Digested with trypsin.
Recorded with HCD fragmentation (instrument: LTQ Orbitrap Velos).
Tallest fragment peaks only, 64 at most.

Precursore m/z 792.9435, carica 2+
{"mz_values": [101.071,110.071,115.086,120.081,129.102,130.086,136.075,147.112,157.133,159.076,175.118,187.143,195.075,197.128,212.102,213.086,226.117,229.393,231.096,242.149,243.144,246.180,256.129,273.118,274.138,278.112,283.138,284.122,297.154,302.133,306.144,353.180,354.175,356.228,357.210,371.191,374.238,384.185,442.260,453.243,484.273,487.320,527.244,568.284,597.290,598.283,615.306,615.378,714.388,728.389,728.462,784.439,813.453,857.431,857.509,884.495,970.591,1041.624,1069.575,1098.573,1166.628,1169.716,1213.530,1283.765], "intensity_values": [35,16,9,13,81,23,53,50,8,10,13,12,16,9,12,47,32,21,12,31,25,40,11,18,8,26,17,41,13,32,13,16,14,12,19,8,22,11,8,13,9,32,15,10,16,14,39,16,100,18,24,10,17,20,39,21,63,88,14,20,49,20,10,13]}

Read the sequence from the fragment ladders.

With m/z 792.9435 and charge 2+, the precursor has a neutral mass of 1583.872 Da.

y ions in order from the C-terminus, measured from water plus a proton (19.018):
y1 147.112: +128.094 = K
y2 246.180: +99.068 = V
y3 374.238: +128.058 = Q
y4 487.320: +113.082 = L/I
y5 615.378: +128.058 = Q
y6 728.462: +113.084 = L/I
y7 857.509: +129.047 = E
y8 970.591: +113.082 = L/I
y9 1041.624: +71.033 = A
y10 1169.716: +128.092 = K
y11 1283.765: +114.049 = N
Whole peptide (MH+) minus the last y ion: 301.11 = tentatively D + W, order unknown

With a proton (1.007) as the starting point, the b ladder from the N-terminus reads:
b2 231.096: +230.089 = tentatively E + T, order unknown
b3 302.133: +71.037 = A
b? 615.306: +313.173 = an unread stretch
b? 728.389: +113.083 = L/I
b? 857.431: +129.042 = E
b? 1098.573: +241.142 = tentatively L/I + Q, order unknown

What the steps support is [230.089]ANKALELQLQVK; they leave the rest open. Read L as L or I.

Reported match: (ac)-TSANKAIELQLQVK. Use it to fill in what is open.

(ac)-TS accounts for the 230.089 gap (calc. 230.090).
The peptide's calculated mass is 1583.888 Da.

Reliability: 90%
Assignments: 147.112: y1; 246.180: y2; 374.238: y3; 487.320: y4; 615.378: y5; 728.462: y6; 857.509: y7; 970.591: y8; 1041.624: y9; 1169.716: y10; 1283.765: y11; 231.096: b2; 302.133: b3; 615.306: b6; 728.389: b7; 857.431: b8; 1098.573: b10; 129.102: y1-H2O; 130.086: y1-NH3; 356.228: y3-H2O; 357.210: y3-NH3; 213.086: b2-H2O; 284.122: b3-H2O; 527.244: b5-NH3; 597.290: b6-H2O; 598.283: b6-NH3; 274.138: a3; 784.439: p-NH3^2; 159.076: internal SA; 242.149: internal LQ; 243.144: internal NK; 273.118: internal SAN; 353.180: internal ELQ-H2O; 371.191: internal ELQ; 442.260: internal KAIE; 484.273: internal IELQ; 101.071: imm Q
Probably mixed in: AAYNPGQAVPWNAVK (2+, m/z 793.40): 306.144: b3; 714.388: y6; 813.453: y7; 884.495: y8; 1069.575: y10; 1166.628: y11